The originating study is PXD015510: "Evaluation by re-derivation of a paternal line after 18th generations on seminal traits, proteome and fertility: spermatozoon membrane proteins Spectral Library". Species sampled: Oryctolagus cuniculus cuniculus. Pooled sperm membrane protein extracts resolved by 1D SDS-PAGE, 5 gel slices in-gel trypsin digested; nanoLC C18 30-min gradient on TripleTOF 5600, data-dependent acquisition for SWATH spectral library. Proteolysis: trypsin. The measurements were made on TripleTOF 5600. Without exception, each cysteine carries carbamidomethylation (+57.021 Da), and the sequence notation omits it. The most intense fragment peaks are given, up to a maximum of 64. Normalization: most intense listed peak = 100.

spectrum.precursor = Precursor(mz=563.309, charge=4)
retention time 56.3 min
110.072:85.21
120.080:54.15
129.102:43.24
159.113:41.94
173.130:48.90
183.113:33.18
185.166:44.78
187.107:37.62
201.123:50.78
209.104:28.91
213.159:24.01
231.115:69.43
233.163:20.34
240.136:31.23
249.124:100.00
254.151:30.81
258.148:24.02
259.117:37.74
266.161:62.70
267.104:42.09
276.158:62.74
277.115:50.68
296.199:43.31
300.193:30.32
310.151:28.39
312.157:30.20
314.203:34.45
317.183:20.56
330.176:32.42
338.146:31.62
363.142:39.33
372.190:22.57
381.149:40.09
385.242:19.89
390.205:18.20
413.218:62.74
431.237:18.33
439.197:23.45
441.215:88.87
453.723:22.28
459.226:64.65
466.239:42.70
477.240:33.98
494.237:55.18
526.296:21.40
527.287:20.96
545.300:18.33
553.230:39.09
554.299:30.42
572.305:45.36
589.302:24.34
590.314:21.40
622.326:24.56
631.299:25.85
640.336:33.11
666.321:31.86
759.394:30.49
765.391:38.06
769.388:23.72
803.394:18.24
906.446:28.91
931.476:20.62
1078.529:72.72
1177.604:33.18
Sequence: EFLSLLASVLVTAHENIHKE
Estimated confidence: firm, 99%
Alternative assignments: none
Mods: none
Matched intensity: 64%
Protein's organism: Oryctolagus cuniculus
Fragment annotation:
* 110.072 = immonium H
* 120.080 = immonium F
* 159.113 = int SV-CO
* 173.130 = int LS-CO
* 183.113 = int LS-H2O
* 185.166 = int VL-CO
* 187.107 = int SV
* 201.123 = int LS
* 209.104 = int AH
* 213.159 = int VL
* 249.124 = a2
* 258.148 = y2-H2O
* 266.161 = int HK
* 276.158 = y2
* 277.115 = b2
* 300.193 = int SVL
* 310.151 = int TAH
* 312.157 = y5-NH3^2+
* 338.146 = int AHE
* 372.190 = b3-H2O
* 385.242 = int SLLA
* 390.205 = b3
* 413.218 = y3
* 439.197 = int TAHE
* 453.723 = y7^2+
* 459.226 = b4-H2O
* 477.240 = b4
* 494.237 = int HENI
* 526.296 = y4
* 554.299 = y15^3+
* 572.305 = b5-H2O
* 589.302 = y10^2+
* 590.314 = b5
* 622.326 = y5-H2O
* 640.336 = y5
* 769.388 = y6
* 906.446 = y7
* 1078.529 = y9
* 1177.604 = y10